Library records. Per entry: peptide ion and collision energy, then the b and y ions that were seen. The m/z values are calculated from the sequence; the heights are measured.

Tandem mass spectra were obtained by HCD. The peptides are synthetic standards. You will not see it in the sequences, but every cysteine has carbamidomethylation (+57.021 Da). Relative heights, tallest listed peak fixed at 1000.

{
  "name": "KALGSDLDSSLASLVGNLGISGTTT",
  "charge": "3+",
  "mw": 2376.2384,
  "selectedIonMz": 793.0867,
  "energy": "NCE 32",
  "masses": [120.066, 200.139, 221.113, 313.223, 400.711, 457.277, 466.214, 487.743, 544.285, 572.304, 579.298, 579.804, 623.320, 636.320, 679.862, 685.388, 729.396, 749.404, 800.415, 871.470, 887.447, 920.468, 974.479, 1019.537, 1087.563, 1158.600, 1245.632, 1358.716],
  "heights": [493, 104, 935, 156, 91, 104, 234, 234, 312, 195, 117, 520, 624, 221, 117, 221, 234, 156, 351, 532, 247, 143, 1000, 117, 377, 351, 351, 260],
  "ion": ["y1", "b2", "y2", "b3", "b8(2+)", "b5", "y5", "b10(2+)", "b11(2+)", "b6", "y6", "b12(2+)", "b13(2+)", "y7", "b14(2+)", "b7", "b15(2+)", "y8", "b8", "b18(2+)", "b9", "y10", "b10", "y11", "b11", "b12", "b13", "b14"]
}

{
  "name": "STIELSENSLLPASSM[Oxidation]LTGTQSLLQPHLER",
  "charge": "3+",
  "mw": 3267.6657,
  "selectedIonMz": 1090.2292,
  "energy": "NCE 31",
  "masses": [175.119, 189.087, 302.171, 304.162, 417.246, 431.214, 544.298, 554.305, 651.357, 779.416, 892.500, 957.491, 961.447, 1005.584, 1041.536, 1092.616, 1098.078, 1220.675, 1321.722, 1363.195, 1378.744, 1479.791, 1592.875],
  "heights": [70, 110, 100, 70, 90, 300, 50, 60, 1000, 300, 190, 50, 40, 80, 640, 150, 140, 100, 70, 50, 240, 160, 60],
  "ion": ["y1", "b2", "b3", "y2", "y3", "b4", "b5", "y4", "y5", "y6", "y7", "y17(2+)", "b9", "y8", "y19(2+)", "y9", "y20(2+)", "y10", "y11", "y25(2+)", "y12", "y13", "y14"]
}

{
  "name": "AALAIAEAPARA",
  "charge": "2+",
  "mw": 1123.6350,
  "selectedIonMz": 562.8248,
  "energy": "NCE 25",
  "masses": [143.081, 246.156, 256.166, 327.203, 399.727, 414.246, 435.246, 440.287, 485.283, 491.788, 511.324, 614.326, 640.366, 685.363, 711.404, 798.447, 869.484, 982.568],
  "heights": [60, 10, 550, 1000, 70, 380, 30, 310, 330, 70, 110, 440, 60, 940, 40, 390, 190, 20],
  "ion": ["b2", "y2", "b3", "b4", "y8(2+)", "y4", "y9(2+)", "b5", "y5", "y10(2+)", "b6", "y6", "b7", "y7", "b8", "y8", "y9", "y10"]
}

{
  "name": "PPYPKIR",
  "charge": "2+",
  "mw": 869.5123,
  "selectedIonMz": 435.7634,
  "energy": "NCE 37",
  "masses": [175.119, 195.113, 257.179, 288.203, 338.711, 358.176, 387.237, 416.298, 513.351, 676.414, 773.467],
  "heights": [300, 20, 110, 70, 30, 20, 90, 90, 1000, 300, 740],
  "ion": ["y1", "b2", "y4(2+)", "y2", "y5(2+)", "b3", "y6(2+)", "y3", "y4", "y5", "y6"]
}

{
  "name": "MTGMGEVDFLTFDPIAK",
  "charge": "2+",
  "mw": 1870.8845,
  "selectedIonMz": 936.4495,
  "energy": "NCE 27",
  "masses": [147.113, 218.150, 233.095, 290.117, 421.157, 428.287, 478.179, 543.314, 607.221, 690.382, 706.290, 791.430, 791.895, 820.405, 821.317, 870.929, 904.514, 968.385, 1051.582, 1081.469, 1166.609, 1182.517, 1265.678, 1394.720, 1444.612, 1451.742, 1582.782, 1639.804],
  "heights": [90, 190, 140, 460, 80, 1000, 40, 230, 140, 220, 120, 620, 20, 80, 80, 80, 410, 60, 360, 70, 820, 20, 550, 130, 50, 480, 40, 120],
  "ion": ["y1", "y2", "b2", "b3", "b4", "y4", "b5", "y5", "b6", "y6", "b7", "y7", "y14(2+)", "y15(2+)", "b8", "y16(2+)", "y8", "b9", "y9", "b10", "y10", "b11", "y11", "y12", "b13", "y13", "y14", "y15"]
}

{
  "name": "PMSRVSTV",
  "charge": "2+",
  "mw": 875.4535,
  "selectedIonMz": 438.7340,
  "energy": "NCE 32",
  "masses": [118.086, 219.134, 229.101, 236.620, 286.155, 329.671, 380.195, 472.234, 571.302, 648.367, 658.334, 759.382, 779.408],
  "heights": [80, 60, 60, 20, 10, 60, 30, 40, 20, 700, 80, 80, 1000],
  "ion": ["y1", "y2", "b2", "b4(2+)", "b5(2+)", "b6(2+)", "b7(2+)", "b4", "b5", "y6", "b6", "b7", "y7"]
}

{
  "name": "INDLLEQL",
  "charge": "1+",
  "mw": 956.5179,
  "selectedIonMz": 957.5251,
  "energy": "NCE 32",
  "masses": [132.102, 228.134, 260.160, 343.161, 389.203, 456.245, 502.287, 569.329, 698.372, 826.430],
  "heights": [20, 70, 70, 1000, 20, 400, 20, 80, 40, 20],
  "ion": ["y1", "b2", "y2", "b3", "y3", "b4", "y4", "b5", "b6", "b7"]
}

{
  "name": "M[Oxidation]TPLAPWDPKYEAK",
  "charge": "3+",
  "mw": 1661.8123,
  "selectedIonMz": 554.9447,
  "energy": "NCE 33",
  "masses": [147.113, 218.150, 249.090, 347.193, 368.205, 425.719, 459.227, 510.256, 518.759, 530.264, 567.285, 602.803, 638.351, 658.821, 659.346, 707.872, 735.404, 758.396, 850.430, 1036.510, 1133.563, 1204.600, 1317.684],
  "heights": [200, 360, 430, 50, 1000, 20, 40, 220, 50, 30, 790, 470, 100, 30, 70, 220, 740, 20, 160, 90, 510, 150, 40],
  "ion": ["y1", "y2", "b2", "y3", "y6(2+)", "y7(2+)", "b4", "y4", "y8(2+)", "b5", "y9(2+)", "y10(2+)", "y5", "b11(2+)", "y11(2+)", "y12(2+)", "y6", "y13(2+)", "y7", "y8", "y9", "y10", "y11"]
}

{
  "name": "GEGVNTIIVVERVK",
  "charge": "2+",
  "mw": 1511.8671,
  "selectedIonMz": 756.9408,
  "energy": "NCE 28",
  "masses": [147.113, 187.071, 244.093, 343.161, 402.282, 457.204, 531.325, 558.252, 585.864, 630.393, 635.398, 663.909, 671.336, 729.462, 784.420, 842.546, 955.630, 1056.678, 1170.720],
  "heights": [80, 80, 160, 120, 120, 40, 160, 80, 240, 360, 40, 280, 120, 520, 40, 1000, 360, 240, 400],
  "ion": ["y1", "b2", "b3", "b4", "y3", "b5", "y4", "b6", "y10(2+)", "y5", "y11(2+)", "y12(2+)", "b7", "y6", "b8", "y7", "y8", "y9", "y10"]
}